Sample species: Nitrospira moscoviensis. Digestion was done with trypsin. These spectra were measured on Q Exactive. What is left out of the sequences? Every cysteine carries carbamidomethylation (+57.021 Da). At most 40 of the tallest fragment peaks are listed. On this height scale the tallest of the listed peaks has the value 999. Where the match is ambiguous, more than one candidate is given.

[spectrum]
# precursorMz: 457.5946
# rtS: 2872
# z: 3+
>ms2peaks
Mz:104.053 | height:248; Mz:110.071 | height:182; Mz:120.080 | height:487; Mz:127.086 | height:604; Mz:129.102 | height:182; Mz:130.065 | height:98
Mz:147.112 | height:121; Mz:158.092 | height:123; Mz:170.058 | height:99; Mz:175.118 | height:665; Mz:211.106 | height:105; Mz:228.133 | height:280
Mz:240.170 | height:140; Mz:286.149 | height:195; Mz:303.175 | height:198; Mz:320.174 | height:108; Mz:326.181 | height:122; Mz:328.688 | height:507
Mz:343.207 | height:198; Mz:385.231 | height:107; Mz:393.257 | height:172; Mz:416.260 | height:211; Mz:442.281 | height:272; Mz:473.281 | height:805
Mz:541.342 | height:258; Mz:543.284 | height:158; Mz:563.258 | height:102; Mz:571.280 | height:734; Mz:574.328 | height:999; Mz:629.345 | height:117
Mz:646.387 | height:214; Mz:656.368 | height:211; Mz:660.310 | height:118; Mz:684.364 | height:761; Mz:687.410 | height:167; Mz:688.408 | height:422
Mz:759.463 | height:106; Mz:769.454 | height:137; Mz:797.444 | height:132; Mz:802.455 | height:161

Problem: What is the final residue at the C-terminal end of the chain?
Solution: The residue is arginine (R).

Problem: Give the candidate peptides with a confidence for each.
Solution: {"IGRDELLTGLQR": "99%"}

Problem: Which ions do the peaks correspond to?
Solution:
ion	m/z
y1-NH3	158.09
y1	175.12
y2	303.18
y3	416.26
y4	473.28
a5	543.28
b5	571.28
y5	574.33
y11^2+	629.35
a6	656.37
b6	684.36
y6	687.41
a7	769.45
b7	797.44

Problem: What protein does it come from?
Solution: Beta sliding clamp (dnaN, A0A0K2G663), residues 5 to 16.